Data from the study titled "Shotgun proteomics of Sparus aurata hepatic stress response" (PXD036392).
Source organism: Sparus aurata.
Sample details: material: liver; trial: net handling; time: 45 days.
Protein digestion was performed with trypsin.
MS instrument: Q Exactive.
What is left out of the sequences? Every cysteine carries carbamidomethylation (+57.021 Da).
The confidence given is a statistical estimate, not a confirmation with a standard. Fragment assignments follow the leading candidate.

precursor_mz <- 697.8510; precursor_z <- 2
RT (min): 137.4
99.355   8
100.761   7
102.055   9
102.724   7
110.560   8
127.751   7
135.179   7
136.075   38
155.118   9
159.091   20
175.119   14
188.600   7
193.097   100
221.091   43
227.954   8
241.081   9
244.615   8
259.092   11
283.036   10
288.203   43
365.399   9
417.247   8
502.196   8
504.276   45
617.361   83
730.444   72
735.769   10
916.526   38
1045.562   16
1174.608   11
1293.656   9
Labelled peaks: y1 (175.119); y2 (288.203); y3 (417.247); y4 (504.276); y5 (617.361); y6 (730.444); y7 (916.526); y8 (1045.562); y9 (1174.608); b2 (221.091); a2 (193.097); EE-H2O internal (241.081); EE internal (259.092); E immonium (102.055); Y immonium (136.075); W immonium (159.091)
Top hit: GYEEWILSEIR
Confidence: 0.99
Calculated mass: 1393.6878 Da | Share of listed intensity explained: 82% | Backbone bonds with an ion: 9 of 10 | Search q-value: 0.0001 | Protein match: Actinin alpha 4 (ACTN4, A0A671W9K9) | Organism: Sparus aurata | Precursor neutral mass: 1393.687 Da